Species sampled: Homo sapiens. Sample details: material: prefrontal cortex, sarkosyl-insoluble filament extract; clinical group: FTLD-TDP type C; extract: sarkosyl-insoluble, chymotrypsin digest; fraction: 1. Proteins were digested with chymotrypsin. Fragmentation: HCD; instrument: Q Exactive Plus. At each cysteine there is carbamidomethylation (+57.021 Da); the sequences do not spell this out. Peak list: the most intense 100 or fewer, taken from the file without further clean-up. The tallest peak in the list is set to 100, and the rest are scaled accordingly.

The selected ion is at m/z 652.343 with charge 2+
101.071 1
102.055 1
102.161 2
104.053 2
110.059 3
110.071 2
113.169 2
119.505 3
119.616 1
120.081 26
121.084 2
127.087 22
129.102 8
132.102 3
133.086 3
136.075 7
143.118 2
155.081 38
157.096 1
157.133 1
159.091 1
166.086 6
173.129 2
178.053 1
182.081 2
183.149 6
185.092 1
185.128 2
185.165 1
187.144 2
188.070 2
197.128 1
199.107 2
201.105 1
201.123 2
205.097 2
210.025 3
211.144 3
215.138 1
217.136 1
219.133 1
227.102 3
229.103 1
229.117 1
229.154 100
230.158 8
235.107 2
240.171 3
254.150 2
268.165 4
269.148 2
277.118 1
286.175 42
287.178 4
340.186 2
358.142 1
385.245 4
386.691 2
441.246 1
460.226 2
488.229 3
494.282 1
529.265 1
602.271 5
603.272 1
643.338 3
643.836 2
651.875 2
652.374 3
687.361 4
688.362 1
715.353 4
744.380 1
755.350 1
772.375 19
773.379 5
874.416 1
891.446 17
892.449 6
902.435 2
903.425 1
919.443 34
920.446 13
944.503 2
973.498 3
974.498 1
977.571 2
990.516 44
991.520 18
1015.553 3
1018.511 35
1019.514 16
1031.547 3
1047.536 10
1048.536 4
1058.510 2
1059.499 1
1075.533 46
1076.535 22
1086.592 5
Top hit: RMAENLGFVGPL
Confidence: almost certain, 99%
Modified residues: none
Explained intensity: 84%
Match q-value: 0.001
Source protein: Succinate--CoA ligase [GDP-forming] subunit beta, mitochondrial (SUCLG2, Q96I99)
Species: Homo sapiens
Cleavage: one end was not made by the enzyme
What each peak is: imm. E (102.055) | imm. M (104.053) | imm. F (120.081) | imm. F iso1 (121.084) | GP-28 internal (127.087) | VG-28 internal (129.102) | y1 (132.102) | GP internal (155.081) | VG internal (157.096) | GF internal (205.097) | y2-18 (211.144) | y2 (229.154) | y2 iso1 (230.158) | VGP internal (254.150) | y3-18 (268.165) | y3 (286.175) | y3 iso1 (287.178) | y4 (385.245) | b7^2 (386.691) | b8^2 (460.226) | b4 (488.229) | b10-18^2 (529.265) | b5 (602.271) | b5 iso1 (603.272) | p-18^2 (643.338) | p-18^2 iso1 (643.836) | a6 (687.361) | a6 iso1 (688.362) | b6 (715.353) | a7 (744.380) | b7-17 (755.350) | b7 (772.375) | b7 iso1 (773.379) | a8 (891.446) | a8 iso1 (892.449) | b8 (919.443) | b8 iso1 (920.446) | a9 (990.516) | a9 iso1 (991.520) | b9 (1018.511) | b9 iso1 (1019.514) | a10 (1047.536) | a10 iso1 (1048.536) | b10-17 (1058.510) | b10 (1075.533) | b10 iso1 (1076.535)